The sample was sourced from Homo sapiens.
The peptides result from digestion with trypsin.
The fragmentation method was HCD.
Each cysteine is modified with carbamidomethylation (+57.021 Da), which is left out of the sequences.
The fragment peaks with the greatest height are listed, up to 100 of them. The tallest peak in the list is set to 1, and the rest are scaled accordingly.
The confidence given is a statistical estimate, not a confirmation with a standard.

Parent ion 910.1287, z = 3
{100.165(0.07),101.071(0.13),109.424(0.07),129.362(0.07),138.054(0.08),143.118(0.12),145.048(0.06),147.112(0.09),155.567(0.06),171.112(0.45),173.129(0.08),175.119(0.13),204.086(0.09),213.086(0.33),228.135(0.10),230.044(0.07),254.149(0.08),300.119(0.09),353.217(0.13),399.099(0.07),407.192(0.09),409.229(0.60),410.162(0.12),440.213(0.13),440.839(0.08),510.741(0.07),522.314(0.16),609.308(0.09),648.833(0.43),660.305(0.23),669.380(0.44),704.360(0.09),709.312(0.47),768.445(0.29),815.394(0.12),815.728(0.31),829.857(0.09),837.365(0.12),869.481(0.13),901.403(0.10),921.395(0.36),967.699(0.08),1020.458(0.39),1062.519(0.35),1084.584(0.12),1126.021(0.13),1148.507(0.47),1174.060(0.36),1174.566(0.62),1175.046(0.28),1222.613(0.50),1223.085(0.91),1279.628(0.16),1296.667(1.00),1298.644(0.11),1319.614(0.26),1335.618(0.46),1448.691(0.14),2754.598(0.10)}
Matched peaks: 101.071: immonium Q, 143.118: a2, 171.112: b2, 175.119: y1, 213.086: internal PD, 300.119: internal PDS, 407.192: internal PPPD, 409.229: y3, 440.213: internal QPDV, 522.314: y4, 648.833: y11++, 669.380: y5, 704.360: y12-H2O++, 768.445: y6, 815.728: y22+++, 1084.584: y9, 1126.021: y20++, 1174.566: y21++, 1223.085: y22++, 1279.628: y23++, 1296.667: y11
First choice: VALPPPDSSQPDVQ(+0.98)PDSQTVFLPHR (0.45); or VALPPPDSSQ(+0.98)PDVQPDSQTVFLPHR (0.40); or other (0.15)
Neutral mass: 2727.364 Da